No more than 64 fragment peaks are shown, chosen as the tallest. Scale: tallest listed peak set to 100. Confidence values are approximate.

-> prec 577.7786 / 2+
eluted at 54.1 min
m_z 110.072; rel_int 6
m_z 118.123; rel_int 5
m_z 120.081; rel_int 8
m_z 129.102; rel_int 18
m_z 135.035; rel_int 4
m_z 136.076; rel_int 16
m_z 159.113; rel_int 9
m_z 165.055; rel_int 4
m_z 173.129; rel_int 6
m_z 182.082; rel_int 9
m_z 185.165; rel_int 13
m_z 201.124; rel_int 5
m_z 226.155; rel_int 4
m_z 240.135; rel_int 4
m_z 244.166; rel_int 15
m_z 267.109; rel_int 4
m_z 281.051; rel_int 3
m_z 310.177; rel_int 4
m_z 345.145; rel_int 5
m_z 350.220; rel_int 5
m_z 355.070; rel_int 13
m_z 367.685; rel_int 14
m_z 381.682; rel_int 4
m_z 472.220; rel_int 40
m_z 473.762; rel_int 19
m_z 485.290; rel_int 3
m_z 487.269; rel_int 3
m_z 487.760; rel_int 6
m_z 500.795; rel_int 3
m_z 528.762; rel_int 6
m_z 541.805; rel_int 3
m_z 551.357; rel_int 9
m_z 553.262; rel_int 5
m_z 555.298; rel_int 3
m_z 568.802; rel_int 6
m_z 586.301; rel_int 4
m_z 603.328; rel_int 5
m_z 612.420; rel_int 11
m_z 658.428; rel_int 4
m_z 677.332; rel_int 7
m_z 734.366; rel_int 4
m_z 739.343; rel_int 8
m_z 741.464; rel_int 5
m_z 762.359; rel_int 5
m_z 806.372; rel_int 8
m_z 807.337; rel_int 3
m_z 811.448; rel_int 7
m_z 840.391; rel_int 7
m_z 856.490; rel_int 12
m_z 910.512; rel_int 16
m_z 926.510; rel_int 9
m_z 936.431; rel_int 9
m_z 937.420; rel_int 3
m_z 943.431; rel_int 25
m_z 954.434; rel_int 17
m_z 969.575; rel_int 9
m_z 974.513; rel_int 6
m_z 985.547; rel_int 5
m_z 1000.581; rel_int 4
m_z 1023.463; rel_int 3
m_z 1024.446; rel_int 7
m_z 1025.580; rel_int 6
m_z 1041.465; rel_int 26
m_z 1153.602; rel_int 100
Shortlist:
#1 LSNTWNEKY 0.99
Modifications: none
Elemental formula: C52H75N13O17
Theoretical neutral mass: 1153.5404 Da
Explained intensity: 20%
Bonds covered: 7 of 8
Protein match: Protein lin-9 homolog (LIN9, Q5TKA1)
Position in protein: 25-33
Species: Homo sapiens
Precursor neutral mass: 1153.543 Da
Residues the ladder does not order: N6-E7
Labelled peaks: Y immonium = 136.076 | a2 = 173.129 | y1 = 182.082 | b2 = 201.124 | y2 = 310.177 | y4 = 553.262 | y5 = 739.343 | y6 = 840.391 | y7-H2O = 936.431 | y7 = 954.434 | y8-H2O = 1023.463 | y8-NH3 = 1024.446 | y8 = 1041.465
Likely interfering peptide: VIHEKGFYY [z=2] - y2 = 345.145 | b3 = 350.220 | y5 = 677.332 | y6 = 806.372 | b7 = 811.448 | y7 = 943.431 | b8 = 974.513

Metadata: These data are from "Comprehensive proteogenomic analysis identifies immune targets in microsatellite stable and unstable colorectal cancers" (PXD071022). Species: Homo sapiens. Experimental condition: material: primary tumor tissue (colon); clinical group: colorectal adenocarcinoma; extract: HLA class I peptides (W6/32 immunoprecipitation). Data were acquired on peptides that had not been treated with a protease. Analysis was carried out on Orbitrap Ascend.